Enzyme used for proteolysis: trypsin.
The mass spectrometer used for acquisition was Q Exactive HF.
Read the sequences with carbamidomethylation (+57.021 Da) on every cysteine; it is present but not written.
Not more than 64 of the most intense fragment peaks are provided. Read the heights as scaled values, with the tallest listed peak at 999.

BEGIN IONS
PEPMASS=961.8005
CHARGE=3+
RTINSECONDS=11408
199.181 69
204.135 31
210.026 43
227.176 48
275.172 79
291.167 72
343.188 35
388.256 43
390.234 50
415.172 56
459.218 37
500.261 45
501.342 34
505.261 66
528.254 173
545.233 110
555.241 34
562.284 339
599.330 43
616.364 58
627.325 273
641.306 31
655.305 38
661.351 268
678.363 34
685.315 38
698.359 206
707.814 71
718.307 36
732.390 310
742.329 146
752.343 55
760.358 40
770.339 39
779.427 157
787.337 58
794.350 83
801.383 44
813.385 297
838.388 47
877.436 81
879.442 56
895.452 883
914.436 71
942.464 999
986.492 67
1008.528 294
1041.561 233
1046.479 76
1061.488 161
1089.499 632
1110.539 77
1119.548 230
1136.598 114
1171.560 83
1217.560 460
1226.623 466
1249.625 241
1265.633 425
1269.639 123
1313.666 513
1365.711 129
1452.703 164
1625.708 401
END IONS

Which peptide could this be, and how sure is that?
HGGYIVADEFQNTSVEQIYAVGDVSGK 99%

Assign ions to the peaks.
895.452  y9
1089.499  b10
1217.560  b11
1265.633  y12
562.284  y6
732.390  y8
813.385  b8
1008.528  y10
627.325  b6
661.351  y7
698.359  b7
528.254  b5
1136.598  y11
877.436  y9-18
291.167  y3
707.814  b13-18^2
505.261  y5
415.172  b4
390.234  y4
500.261  a5
599.330  a6
204.135  y2

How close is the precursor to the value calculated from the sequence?
A theoretical m/z of 961.7980 puts the error at +2.6 ppm.

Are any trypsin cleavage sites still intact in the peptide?
Missed cleavages: none.

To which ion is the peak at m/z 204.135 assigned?
m/z 204.135 corresponds to y2, i.e. the last 2 residues (GK), charge 1+.